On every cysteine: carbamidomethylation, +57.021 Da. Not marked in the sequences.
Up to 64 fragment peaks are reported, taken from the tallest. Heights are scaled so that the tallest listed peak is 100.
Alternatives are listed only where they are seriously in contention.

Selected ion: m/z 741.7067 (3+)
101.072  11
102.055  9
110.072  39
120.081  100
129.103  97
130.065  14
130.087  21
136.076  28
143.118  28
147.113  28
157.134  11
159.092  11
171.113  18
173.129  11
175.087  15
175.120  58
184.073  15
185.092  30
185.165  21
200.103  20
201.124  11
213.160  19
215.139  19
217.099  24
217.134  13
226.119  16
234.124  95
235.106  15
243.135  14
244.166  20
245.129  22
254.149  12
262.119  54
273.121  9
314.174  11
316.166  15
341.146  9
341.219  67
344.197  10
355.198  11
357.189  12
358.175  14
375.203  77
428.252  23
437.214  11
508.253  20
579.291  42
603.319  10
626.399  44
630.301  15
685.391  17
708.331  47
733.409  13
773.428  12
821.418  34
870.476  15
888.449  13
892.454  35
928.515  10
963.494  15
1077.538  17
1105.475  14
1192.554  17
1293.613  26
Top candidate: NFLVVDNKTDNAAIEAAFDR
Confidence: high
Alternative assignments: -
Formula: C97H151N27O33; Theoretical neutral mass: 2222.0968 Da; Mass error: +0.7 ppm; Matched intensity: 48%; Taxon: Neurospora crassa
Ion assignments: 175.120 is y1, 437.214 is y3, 508.253 is y4, 579.291 is y5, 708.331 is y6, 821.418 is y7, 892.454 is y8, 963.494 is y9, 1077.538 is y10, 1192.554 is y11, 1293.613 is y12, 262.119 is b2, 375.203 is b3, 273.121 is y2-NH3, 357.189 is b3-H2O, 358.175 is b3-NH3, 234.124 is a2, 185.165 is internal LV-CO, 213.160 is internal LV, 215.139 is internal IE-CO, 243.135 is internal IE, 314.174 is internal VVD, 102.055 is immonium E, 120.081 is immonium F

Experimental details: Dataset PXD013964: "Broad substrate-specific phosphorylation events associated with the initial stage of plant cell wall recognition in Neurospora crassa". This one is from Neurospora crassa. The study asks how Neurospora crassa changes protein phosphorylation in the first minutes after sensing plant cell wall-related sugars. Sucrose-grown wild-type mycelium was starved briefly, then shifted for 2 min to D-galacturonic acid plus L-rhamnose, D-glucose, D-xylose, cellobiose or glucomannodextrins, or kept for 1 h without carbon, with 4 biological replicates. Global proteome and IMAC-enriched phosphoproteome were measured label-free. Conditions of this sample: strain: FGSC 2489; genotype: wild type; medium: Vogel's salts, pre-grown on 2% sucrose; treatment: D-galacturonic acid + L-rhamnose; dose: 1 mM each; time: 2 minute. The digest was prepared with trypsin. Acquired on Q Exactive.